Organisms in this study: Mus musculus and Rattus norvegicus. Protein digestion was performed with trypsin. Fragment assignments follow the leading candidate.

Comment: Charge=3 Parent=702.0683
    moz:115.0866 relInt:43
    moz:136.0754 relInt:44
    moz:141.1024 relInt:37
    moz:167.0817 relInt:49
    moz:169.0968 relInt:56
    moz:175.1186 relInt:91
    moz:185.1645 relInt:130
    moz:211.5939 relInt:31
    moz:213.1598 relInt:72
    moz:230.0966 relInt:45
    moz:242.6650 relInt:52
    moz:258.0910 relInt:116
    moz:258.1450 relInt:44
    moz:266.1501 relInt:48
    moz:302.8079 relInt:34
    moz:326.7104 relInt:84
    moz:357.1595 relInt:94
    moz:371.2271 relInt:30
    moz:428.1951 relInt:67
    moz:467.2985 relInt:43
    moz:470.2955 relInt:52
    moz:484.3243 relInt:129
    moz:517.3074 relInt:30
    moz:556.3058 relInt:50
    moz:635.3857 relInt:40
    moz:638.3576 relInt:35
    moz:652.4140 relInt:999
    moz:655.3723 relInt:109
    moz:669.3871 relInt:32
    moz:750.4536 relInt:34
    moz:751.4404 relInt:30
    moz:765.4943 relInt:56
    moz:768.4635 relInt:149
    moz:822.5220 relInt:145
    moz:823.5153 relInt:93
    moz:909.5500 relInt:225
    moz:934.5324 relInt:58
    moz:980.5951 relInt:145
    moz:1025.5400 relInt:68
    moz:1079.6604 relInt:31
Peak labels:
* 175.12 = y1
* 484.32 = y4
* 242.67 = y4^2+
* 652.41 = y6
* 326.71 = y6^2+
* 765.49 = y7
* 822.52 = y8
* 909.55 = y9
* 980.60 = y10
* 1079.66 = y11
* 213.16 = b2
* 556.31 = b6
* 655.37 = b7
* 768.46 = b8
* 1025.54 = b10
* 467.30 = y4-17
* 635.39 = y6-17
* 638.36 = b7-17
* 750.45 = b8-18
* 751.44 = b8-17
* 185.16 = a2
* 141.10 = PA-28 internal
* 169.10 = PA internal
* 230.10 = PC(cam)-28 internal
* 258.09 = PC(cam) internal
* 258.15 = SAV internal
* 266.15 = PAP internal
* 357.16 = PC(cam)V internal
* 371.23 = SAVL internal
* 428.20 = PC(cam)VA internal
Top candidate: VIGQSAVLPC(cam)VASGLPAPVIR (99%)
Modifications: carbamidomethylation on C10
Error: -2.1 ppm
Explained intensity: 87%
Protein match: Neogenin (Neo1, P97603)
Protein positions: 230-250
Order not shown by the fragments: V1-I2, G3-A6, P9-C10, P16-A17, P18-I20